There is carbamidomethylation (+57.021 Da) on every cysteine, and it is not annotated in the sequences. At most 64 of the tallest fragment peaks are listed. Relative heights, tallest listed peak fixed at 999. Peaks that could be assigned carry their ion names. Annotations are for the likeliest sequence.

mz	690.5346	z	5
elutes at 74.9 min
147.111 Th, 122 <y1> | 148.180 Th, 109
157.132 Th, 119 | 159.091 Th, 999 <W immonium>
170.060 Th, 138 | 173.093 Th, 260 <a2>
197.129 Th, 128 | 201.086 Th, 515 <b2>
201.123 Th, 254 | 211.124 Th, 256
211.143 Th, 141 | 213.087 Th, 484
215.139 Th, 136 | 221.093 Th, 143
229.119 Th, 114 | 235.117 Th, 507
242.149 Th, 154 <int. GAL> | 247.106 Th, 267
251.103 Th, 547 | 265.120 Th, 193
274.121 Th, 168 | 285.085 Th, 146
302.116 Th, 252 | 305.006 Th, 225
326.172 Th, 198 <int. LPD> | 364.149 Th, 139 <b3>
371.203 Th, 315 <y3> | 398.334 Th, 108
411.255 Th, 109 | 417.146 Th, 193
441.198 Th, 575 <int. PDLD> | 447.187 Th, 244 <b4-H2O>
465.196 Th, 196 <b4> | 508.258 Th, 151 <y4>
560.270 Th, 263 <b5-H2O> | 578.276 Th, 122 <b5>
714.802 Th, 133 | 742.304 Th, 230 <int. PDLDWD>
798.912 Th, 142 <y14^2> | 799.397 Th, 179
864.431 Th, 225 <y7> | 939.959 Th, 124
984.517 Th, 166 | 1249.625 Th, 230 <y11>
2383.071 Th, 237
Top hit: AEYTLPDLDWDYGALEPHISGQINELHHSK
P(correct): 90%
Formula: C155H226N40O50
Calculated monoisotopic mass: 3447.6371 Da
Mass error: -0.2 ppm
Intensity explained: 48%
Backbone bonds with an ion: 10 of 29
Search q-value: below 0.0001
Organism: Mycobacterium tuberculosis
Neutral mass: 3447.637 Da

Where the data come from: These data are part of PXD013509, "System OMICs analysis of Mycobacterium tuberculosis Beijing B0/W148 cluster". The biological material was derived from Mycobacterium tuberculosis. Experimental condition: material: cells; medium: Middlebrook 7H9 with OADC; extract: whole-cell lysate, in-gel trypsin digest. Digest: trypsin. Acquisition instrument: Q Exactive.